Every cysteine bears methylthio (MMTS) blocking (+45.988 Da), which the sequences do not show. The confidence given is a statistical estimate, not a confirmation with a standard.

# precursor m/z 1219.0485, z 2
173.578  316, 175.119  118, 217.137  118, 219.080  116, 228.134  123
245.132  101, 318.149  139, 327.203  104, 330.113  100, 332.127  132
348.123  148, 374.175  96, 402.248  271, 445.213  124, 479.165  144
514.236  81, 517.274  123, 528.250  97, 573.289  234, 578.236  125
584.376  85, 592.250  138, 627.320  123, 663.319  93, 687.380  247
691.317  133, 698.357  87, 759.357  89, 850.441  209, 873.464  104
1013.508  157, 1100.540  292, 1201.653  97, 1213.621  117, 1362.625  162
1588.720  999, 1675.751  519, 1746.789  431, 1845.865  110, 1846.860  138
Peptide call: IMEAM[Oxidation]VASPECLSYYGLDNIR - 0.99
Formula: C104H165N25O34S4
Share of listed intensity explained: 83%
Backbone bonds with an ion: 16 of 20
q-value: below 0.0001
Measured neutral mass: 2436.082 Da
Order not shown by the fragments: I1-M2, P9-E10, G16-L17, N19-I20
Marked peaks:
175.119 y1
217.137 a2
219.080 AM[Oxidation] internal
228.134 NI internal
245.132 b2
318.149 AM[Oxidation]V internal
330.113 EAM[Oxidation]-H2O internal
332.127 MEA internal
348.123 EAM[Oxidation] internal
374.175 b3
402.248 y3
445.213 b4
479.165 MEAM[Oxidation] internal
517.274 y4
528.250 b5-CH4SO
592.250 b5
627.320 b6-CH4SO
663.319 a6
687.380 y6
691.317 b6
698.357 b7-CH4SO
850.441 y7
1013.508 y8
1100.540 y9
1213.621 y10
1362.625 y11
1588.720 y13
1675.751 y14
1746.789 y15
1845.865 y16
1846.860 y16 13C

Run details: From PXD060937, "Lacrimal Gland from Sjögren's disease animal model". The specimen is from Mus musculus. Conditions of this sample: material: lacrimal gland; strain: BALB/c; health: healthy control; time: 38 weeks of age; extract: urea lysate, S-Trap tryptic digest. The digest was prepared with trypsin. The instrument was Orbitrap Fusion ETD, and the fragmentation method was HCD.